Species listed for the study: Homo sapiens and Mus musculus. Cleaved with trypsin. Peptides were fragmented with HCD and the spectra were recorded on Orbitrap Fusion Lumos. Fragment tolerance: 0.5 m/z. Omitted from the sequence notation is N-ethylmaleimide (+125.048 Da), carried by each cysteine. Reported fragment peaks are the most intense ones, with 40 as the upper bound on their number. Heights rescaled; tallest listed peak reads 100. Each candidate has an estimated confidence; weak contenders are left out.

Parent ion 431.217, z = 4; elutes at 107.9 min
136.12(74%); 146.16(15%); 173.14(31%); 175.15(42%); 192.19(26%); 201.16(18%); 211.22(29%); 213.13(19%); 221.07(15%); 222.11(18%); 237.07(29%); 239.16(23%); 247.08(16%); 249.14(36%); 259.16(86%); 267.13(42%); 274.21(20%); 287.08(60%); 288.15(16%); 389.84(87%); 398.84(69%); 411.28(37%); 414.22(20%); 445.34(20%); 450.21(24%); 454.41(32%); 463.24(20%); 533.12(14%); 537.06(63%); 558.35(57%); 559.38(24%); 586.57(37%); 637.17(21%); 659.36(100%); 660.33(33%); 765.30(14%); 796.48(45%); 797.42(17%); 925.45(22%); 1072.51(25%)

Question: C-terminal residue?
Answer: Arginine, i.e. R.

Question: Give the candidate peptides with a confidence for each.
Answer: [+26.0157]-IM[+15.9949]YTVFEHTFHVR
Estimated confidence: 85%

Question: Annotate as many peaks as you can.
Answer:
m/z 136.12: Y immonium
m/z 175.15: y(1)
m/z 259.16: a(2)
m/z 274.21: y(2)
m/z 287.08: b(2)
m/z 398.84: y(6)(2+)
m/z 411.28: y(3)
m/z 450.21: b(3)
m/z 463.24: y(7)(2+)
m/z 537.06: y(8)(2+)
m/z 558.35: y(4)
m/z 559.38: y(4) iso1
m/z 586.57: y(9)(2+)
m/z 637.17: y(10)(2+)
m/z 659.36: y(5)
m/z 660.33: y(5) iso1
m/z 765.30: b(12)-H2O(2+)
m/z 796.48: y(6)
m/z 925.45: y(7)
m/z 1072.51: y(8)

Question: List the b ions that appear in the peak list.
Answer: b2 and b3.